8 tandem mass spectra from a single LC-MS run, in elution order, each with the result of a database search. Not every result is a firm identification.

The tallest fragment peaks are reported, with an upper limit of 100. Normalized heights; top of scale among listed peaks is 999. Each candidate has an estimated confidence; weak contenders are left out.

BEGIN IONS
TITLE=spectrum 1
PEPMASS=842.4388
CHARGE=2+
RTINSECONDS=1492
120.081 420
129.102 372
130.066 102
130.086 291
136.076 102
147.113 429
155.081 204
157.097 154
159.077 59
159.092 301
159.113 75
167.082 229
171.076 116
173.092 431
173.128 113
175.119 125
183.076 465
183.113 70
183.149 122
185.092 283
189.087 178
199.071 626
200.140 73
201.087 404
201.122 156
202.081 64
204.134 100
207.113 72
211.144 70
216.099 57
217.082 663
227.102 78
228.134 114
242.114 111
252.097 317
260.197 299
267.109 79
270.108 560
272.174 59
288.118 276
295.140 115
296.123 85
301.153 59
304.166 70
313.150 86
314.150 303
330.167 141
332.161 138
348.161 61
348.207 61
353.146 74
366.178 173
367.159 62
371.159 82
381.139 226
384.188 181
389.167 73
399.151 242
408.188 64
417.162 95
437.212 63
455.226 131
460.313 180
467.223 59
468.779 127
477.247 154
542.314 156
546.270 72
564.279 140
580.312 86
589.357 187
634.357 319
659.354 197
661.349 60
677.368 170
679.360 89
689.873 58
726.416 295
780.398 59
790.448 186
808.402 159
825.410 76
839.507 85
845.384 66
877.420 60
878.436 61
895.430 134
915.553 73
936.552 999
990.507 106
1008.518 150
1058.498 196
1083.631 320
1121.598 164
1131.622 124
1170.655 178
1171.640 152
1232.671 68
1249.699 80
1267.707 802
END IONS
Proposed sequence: EASEPSFPLHESILK 99%
Marked peaks:
120.08: Imm-F
129.10: y1-H2O
130.09: y1-NH3
147.11: y1
157.10: PS-CO internal
159.08: AS internal
167.08: PS-H2O internal
173.09: a2
173.13: SI-CO internal
183.08: b2-H2O
183.11: SI-H2O internal
183.15: PL-CO internal
185.09: PS internal
189.09: SE-CO internal
199.07: SE-H2O internal
201.09: b2
201.12: SI internal
211.14: PL internal
217.08: SE internal
227.10: EP internal
260.20: y2
267.11: HE internal
270.11: b3-H2O
288.12: b3
314.15: PSF-H2O internal
330.17: ESI internal
332.16: PSF internal
389.17: a4
399.15: b4-H2O
417.16: b4
460.31: y4
467.22: LHES internal
468.78: y8++
477.25: PLHE internal
542.31: y9++
564.28: PLHES internal
589.36: y5
634.36: y11++
679.36: PSFPLH internal
689.87: y12-H2O++
726.42: y6
839.51: y7
936.55: y8
1083.63: y9
1170.66: y10
1249.70: y11-H2O
1267.71: y11

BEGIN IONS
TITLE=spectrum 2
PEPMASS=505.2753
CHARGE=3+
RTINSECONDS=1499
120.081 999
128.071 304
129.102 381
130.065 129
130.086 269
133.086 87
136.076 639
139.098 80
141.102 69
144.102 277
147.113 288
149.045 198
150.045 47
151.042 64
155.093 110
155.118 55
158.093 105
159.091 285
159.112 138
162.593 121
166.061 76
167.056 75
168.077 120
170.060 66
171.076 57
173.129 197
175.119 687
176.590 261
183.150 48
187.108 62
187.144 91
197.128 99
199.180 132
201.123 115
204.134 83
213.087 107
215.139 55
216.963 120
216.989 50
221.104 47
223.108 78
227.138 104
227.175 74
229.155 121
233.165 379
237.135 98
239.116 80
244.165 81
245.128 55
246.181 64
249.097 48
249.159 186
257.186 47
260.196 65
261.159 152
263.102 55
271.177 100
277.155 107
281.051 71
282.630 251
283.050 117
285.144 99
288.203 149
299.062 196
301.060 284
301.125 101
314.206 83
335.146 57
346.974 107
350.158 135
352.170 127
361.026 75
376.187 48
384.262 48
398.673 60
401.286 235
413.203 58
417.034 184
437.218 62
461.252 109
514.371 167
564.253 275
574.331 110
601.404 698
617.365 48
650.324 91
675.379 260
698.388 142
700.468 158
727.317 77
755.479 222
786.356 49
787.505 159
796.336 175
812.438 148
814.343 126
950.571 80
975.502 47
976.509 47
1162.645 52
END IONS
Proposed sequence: LFLYYHTLANTR isolated at M+2 95%
Marked peaks:
120.08: Imm-F
136.08: Imm-Y
158.09: y1-NH3
175.12: y1
233.17: a2
261.16: b2
574.33: y5
675.38: y6
812.44: y7
975.50: y8
976.51: y8 13C

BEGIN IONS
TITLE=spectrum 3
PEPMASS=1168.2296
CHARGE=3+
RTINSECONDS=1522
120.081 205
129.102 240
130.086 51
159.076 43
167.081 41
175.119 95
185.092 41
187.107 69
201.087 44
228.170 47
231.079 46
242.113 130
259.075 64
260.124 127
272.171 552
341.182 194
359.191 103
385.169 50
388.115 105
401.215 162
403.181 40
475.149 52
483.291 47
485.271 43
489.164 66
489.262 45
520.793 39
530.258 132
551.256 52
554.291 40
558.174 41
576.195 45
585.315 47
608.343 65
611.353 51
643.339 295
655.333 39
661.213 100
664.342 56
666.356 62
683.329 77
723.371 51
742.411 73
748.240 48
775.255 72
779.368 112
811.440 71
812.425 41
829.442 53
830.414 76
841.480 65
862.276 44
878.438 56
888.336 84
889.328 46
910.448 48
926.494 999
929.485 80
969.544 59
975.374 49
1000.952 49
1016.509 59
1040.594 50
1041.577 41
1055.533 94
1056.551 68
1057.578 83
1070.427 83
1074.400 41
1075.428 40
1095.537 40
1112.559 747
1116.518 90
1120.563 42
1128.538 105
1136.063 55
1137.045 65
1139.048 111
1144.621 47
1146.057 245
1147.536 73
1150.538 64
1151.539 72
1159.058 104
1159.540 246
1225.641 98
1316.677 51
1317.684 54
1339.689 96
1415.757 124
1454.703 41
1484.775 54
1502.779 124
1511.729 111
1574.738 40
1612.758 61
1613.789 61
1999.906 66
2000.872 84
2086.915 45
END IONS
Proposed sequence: SATVKPGTVGAAEFVSPC[+58.0055]ETGDNIGEPSVLEEPR isolated at M+1 90%
Marked peaks:
120.08: Imm-F
159.08: b2
167.08: SP-H2O internal
175.12: y1
185.09: SP internal
187.11: VS internal
201.09: AE internal
228.17: VK internal
231.08: PC[+58.0055]-CO internal
242.11: b3-H2O
259.08: PC[+58.0055] internal
260.12: b3
272.17: y2
341.18: b4-H2O
359.19: b4
388.12: PC[+58.0055]E internal
401.22: y3
475.15: SPC[+58.0055]E internal
485.27: b11++
489.16: PC[+58.0055]ET internal
520.79: b12++
530.26: y4
585.32: b13++
643.34: y5
655.33: PSVLEE internal
661.21: PC[+58.0055]ETGD internal
742.41: b8
811.44: y7-H2O
812.43: y7-NH3
829.44: y7
841.48: b9
926.49: y8
969.54: b11
1055.53: y9
1095.54: y10-NH3
1112.56: y10
1225.64: y11
1316.68: b14
1317.68: b14 13C
1339.69: y12
1415.76: b15
1454.70: y13
1484.78: b16-H2O
1502.78: b16
1511.73: y14
1612.76: y15
1999.91: y18
2086.92: y19

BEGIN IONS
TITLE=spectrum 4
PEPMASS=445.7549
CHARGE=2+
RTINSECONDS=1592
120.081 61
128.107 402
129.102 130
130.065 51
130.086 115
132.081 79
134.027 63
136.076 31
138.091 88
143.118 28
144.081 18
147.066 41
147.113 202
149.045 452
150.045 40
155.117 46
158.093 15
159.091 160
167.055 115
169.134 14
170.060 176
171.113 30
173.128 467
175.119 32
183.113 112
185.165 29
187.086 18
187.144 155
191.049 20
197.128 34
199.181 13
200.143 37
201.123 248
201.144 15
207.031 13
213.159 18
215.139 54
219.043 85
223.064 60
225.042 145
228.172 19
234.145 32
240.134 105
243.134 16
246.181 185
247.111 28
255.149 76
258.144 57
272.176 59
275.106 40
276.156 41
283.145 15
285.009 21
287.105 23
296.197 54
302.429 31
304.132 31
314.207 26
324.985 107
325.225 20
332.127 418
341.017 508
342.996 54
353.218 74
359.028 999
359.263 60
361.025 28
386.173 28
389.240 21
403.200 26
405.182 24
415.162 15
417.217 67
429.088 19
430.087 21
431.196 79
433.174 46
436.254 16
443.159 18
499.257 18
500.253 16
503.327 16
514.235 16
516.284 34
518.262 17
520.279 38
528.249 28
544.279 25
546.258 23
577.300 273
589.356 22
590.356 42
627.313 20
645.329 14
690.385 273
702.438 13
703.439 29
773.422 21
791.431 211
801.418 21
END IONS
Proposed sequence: VTLGC[+58.0055]LVK 90%
Marked peaks:
129.10: y1-H2O
130.09: y1-NH3
147.11: y1
173.13: a2
183.11: b2-H2O
201.12: b2
228.17: y2-H2O
246.18: y2
296.20: b3-H2O
314.21: b3
332.13: LGC[+58.0055] internal
353.22: b4-H2O
359.26: y3
431.20: GC[+58.0055]LV internal
433.17: TLGC[+58.0055] internal
514.24: b5-H2O
520.28: y4
577.30: y5
627.31: b6-H2O
645.33: b6
690.39: y6
773.42: y7-H2O
791.43: y7

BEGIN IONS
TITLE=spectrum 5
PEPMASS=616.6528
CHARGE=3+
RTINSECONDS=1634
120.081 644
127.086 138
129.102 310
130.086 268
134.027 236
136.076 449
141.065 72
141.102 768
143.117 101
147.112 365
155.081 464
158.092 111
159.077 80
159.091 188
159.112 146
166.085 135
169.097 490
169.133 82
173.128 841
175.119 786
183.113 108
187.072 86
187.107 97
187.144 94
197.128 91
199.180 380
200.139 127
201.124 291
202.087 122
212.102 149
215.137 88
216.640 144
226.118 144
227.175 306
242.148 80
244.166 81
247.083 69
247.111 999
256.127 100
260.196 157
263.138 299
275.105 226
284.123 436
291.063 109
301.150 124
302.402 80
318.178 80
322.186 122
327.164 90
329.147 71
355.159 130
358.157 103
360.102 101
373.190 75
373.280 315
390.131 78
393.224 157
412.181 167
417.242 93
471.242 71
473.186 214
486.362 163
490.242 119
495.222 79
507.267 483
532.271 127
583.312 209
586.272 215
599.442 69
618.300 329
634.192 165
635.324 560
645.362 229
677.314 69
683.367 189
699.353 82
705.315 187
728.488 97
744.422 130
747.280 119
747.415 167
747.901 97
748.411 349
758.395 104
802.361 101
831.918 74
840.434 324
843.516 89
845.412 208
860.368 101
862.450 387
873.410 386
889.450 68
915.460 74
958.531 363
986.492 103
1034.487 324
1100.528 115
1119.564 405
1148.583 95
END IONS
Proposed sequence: unknown

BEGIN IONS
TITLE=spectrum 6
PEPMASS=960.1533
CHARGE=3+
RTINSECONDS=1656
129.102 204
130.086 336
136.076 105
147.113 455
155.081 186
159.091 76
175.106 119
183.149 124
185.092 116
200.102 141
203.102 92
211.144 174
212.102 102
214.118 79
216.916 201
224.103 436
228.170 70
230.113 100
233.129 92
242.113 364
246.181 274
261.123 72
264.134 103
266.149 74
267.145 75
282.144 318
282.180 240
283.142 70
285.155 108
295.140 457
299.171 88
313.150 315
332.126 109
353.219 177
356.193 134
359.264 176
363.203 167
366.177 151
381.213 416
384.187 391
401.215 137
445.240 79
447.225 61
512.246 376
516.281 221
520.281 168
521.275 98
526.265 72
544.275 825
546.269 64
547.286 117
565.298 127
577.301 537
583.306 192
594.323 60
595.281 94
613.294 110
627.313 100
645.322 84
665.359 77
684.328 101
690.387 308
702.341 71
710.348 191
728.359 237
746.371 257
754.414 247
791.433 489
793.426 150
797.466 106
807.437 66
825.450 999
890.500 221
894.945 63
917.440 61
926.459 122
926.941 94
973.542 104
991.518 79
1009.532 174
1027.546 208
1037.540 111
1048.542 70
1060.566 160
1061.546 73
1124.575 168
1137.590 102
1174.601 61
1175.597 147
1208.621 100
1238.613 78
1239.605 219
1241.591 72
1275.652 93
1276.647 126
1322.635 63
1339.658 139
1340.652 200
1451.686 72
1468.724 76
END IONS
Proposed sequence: TTPPSVYPLAPGSAAQTNSM[+15.9949]VTLGC[+58.0055]LVK isolated at M+1 70%; else TTPPSVYPLAPGSAAQTN[+0.9840]SM[+15.9949]VTLGC[+58.0055]LVK 15%; else TTPPSVYPLAPGSAAQ[+0.9840]TNSM[+15.9949]VTLGC[+58.0055]LVK 5%
Either deamidation, or the instrument picked a heavier isotope.
Marked peaks (top candidate):
129.10: y1-H2O
130.09: y1-NH3
136.08: Imm-Y
147.11: y1
175.11: a2
185.09: b2-H2O
203.10: b2
212.10: SAA-H2O internal
224.10: PGS-H2O internal
228.17: y2-H2O
230.11: SAA internal
242.11: PGS internal
246.18: y2
282.14: b3-H2O
282.18: PLA internal
313.15: APGS internal
332.13: LGC[+58.0055] internal
359.26: y3
381.21: PPSV internal
384.19: PGSAA internal
447.23: PSVY internal
512.25: PGSAAQ internal
520.28: y4
544.28: PPSVY internal
565.30: b6-H2O
577.30: y5
583.31: b6
690.39: y6
728.36: b7-H2O
746.37: b7
791.43: y7
890.50: y8
917.44: y18-NH3++
973.54: y9-CH4SO
1009.53: b10-H2O
1027.55: b10
1037.54: y9
1060.57: y10-CH4SO
1124.58: y10
1238.61: y11
1275.65: y12-CH4SO
1276.65: y12-CH4SO 13C
1322.64: y12-NH3
1339.66: y12
1340.65: y12 13C

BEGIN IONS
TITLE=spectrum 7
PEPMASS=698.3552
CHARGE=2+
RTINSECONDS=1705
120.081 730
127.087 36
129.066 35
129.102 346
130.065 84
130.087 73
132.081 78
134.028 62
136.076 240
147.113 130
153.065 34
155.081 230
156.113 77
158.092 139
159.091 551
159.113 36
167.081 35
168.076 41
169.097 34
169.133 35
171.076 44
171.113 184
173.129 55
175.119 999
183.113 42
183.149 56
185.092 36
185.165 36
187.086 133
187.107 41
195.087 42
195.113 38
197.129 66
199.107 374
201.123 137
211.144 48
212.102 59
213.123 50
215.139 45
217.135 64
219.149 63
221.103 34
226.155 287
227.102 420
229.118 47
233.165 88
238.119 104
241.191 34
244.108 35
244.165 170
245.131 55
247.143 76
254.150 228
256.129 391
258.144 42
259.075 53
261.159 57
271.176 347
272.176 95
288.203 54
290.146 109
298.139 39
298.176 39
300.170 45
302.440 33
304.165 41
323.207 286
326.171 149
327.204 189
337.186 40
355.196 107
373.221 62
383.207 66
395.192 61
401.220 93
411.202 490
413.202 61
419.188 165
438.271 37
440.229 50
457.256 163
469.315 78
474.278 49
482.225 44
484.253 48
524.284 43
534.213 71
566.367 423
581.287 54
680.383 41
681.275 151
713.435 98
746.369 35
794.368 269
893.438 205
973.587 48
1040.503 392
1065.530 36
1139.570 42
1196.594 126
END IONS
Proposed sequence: TPGVFVLFDEDR isolated at M+1 99%
Marked peaks:
120.08: Imm-F
158.09: y1-NH3
171.11: a2
175.12: y1
199.11: b2
238.12: b3-H2O
254.15: PGV internal
256.13: b3
290.15: y2
304.17: GVF internal
327.20: a4
337.19: b4-H2O
355.20: b4
401.22: PGVF internal
419.19: y3
484.25: b5-H2O
534.21: y4
794.37: y6
893.44: y7
1040.50: y8
1139.57: y9
1196.59: y10

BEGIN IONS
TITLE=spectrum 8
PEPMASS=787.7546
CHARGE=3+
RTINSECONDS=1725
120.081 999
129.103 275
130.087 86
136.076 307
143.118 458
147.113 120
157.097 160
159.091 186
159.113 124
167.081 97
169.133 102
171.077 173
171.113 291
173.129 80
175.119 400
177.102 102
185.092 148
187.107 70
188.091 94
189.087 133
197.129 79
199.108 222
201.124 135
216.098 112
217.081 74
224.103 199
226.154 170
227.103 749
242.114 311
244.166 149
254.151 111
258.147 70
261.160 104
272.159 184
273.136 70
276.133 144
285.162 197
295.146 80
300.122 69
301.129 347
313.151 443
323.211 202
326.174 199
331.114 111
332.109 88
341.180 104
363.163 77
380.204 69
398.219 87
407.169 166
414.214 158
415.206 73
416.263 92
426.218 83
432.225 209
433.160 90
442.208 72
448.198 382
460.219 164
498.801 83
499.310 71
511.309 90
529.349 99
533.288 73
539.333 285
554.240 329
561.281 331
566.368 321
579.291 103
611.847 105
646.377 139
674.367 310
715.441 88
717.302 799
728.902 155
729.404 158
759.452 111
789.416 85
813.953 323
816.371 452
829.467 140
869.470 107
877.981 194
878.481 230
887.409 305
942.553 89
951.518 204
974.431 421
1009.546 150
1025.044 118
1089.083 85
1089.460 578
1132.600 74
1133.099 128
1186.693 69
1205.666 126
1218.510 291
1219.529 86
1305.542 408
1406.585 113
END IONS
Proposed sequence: PSGAFFQGISFPEISTRPPLGR 99%
Marked peaks:
120.08: Imm-F
157.10: a2
167.08: b2-H2O
175.12: y1
185.09: b2
216.10: SGA internal
224.10: b3-H2O
242.11: b3
258.15: GIS internal
276.13: GAF internal
313.15: b4
432.23: a5
442.21: b5-H2O
460.22: b5
498.80: y9++
539.33: y5
611.85: y11++
728.90: y13++
729.40: y13++ 13C
813.95: y15++
869.47: y16-NH3++
877.98: y16++
878.48: y16++ 13C
951.52: y17++
1025.04: y18++
1089.08: y20++
1132.60: y21++
1133.10: y21++ 13C
1205.67: y11-NH3

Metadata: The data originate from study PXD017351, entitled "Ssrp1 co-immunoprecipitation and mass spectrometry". Derived from Mus musculus. The study asks how the histone H2A/H2B chaperone FACT silences endogenous retroviruses in mouse embryonic stem cells. To find Ssrp1 interaction partners, HA-tagged Ssrp1 was immunoprecipitated from mouse embryonic stem cells and compared with cells expressing the HA tag alone. The sample: strain: E14 embryonic stem cells; material: cells; treatment: bait: 3HA-Ssrp1; extract: anti-HA immunoprecipitation. Proteins were digested with trypsin. Acquisition details: instrument Q Exactive, fragmentation HCD.